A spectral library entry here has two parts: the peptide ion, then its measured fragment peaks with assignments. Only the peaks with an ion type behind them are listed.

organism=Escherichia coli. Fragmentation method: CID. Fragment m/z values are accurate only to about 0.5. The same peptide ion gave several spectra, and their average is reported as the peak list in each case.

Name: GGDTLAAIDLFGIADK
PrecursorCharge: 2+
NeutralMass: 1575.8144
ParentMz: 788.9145
mass: [333.2,444.1,446.2,497.2,503.1,515.1,568.2,586.2,650.2,681.2,699.2,700.2,878.3,879.3,927.2,991.4,992.4,1056.3,1062.4,1063.4,1074.4,1075.3,1131.3,1133.5,1134.5,1244.4,1245.4,1246.6,1315.4,1316.6]
height: [44,19,20,22,72,22,25,43,39,31,55,18,100,44,29,75,33,18,75,41,55,29,29,68,44,66,29,17,24,19]
ann: ["y(3)","b(5)","y(4)","b(6)-H2O","y(5)","b(6)","b(7)-H2O","b(7)","y(6)","b(8)-H2O","b(8)","b(8) iso1","y(8)","y(8) iso1","b(10)","y(9)","y(9) iso1","b(11)-H2O","y(10)","y(10) iso1","b(11)","b(11) iso1","b(12)","y(11)","y(11) iso1","b(13)","b(13) iso1","y(12)","b(14)","b(14) iso1"]
Match confidence: almost certain, 99%

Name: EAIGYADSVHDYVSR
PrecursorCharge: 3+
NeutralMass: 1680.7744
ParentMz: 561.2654
mass: [388.8,481.9,494.8,539.3,574.9,656.5,685.0,741.5,776.4]
height: [5,7,34,18,100,26,81,10,2]
ann: ["y(6)²⁺","y(8)²⁺","y(13)³⁺","y(9)²⁺","y(10)²⁺","y(11)²⁺","y(12)²⁺","y(13)²⁺","y(6)"]
Match confidence: almost certain, 99%